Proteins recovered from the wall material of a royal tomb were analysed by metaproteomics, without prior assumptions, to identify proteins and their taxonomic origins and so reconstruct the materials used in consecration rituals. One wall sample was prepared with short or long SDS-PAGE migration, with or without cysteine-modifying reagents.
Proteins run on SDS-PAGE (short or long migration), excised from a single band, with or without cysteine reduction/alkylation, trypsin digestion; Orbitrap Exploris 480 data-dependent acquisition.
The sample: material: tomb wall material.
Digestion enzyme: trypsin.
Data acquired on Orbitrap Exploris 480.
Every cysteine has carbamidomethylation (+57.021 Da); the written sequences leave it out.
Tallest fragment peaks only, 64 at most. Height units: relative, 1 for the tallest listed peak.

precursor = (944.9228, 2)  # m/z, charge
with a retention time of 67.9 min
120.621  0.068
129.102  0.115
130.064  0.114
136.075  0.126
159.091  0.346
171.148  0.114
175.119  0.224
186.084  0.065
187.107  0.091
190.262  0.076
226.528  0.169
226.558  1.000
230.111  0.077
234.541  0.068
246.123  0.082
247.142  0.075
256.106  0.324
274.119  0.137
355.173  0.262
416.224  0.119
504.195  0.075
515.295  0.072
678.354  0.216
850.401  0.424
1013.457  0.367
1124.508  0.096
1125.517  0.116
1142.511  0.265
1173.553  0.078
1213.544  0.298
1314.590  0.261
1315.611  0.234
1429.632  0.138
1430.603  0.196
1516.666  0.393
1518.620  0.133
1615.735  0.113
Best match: WSVSDTAEYGDYVSGPR
Posterior probability: 99%
Elemental formula: C83H117N21O30; Theoretical neutral mass: 1887.8275 Da; Precursor error: +1.9 ppm; Matched intensity: 63%; Backbone bonds with an ion: 12 of 16; Residues the ladder does not order: W1-S2, G10-D11, S14-P16
What each peak is:
120.621  0.068 none
129.102  0.115 none
130.064  0.114 none
136.075  0.126 Imm-Y
159.091  0.346 Imm-W
171.148  0.114 none
175.119  0.224 y1
186.084  0.065 none
187.107  0.091 internal SV
190.262  0.076 none
226.528  0.169 none
226.558  1.000 none
230.111  0.077 none
234.541  0.068 none
246.123  0.082 a2
247.142  0.075 none
256.106  0.324 b2-H2O
274.119  0.137 b2
355.173  0.262 b3-H2O
416.224  0.119 y4
504.195  0.075 none
515.295  0.072 y5
678.354  0.216 y6
850.401  0.424 y8
1013.457  0.367 y9
1124.508  0.096 y10-H2O
1125.517  0.116 y10-H2O 13C
1142.511  0.265 y10
1173.553  0.078 none
1213.544  0.298 y11
1314.590  0.261 y12
1315.611  0.234 none
1429.632  0.138 y13
1430.603  0.196 none
1516.666  0.393 y14
1518.620  0.133 none
1615.735  0.113 y15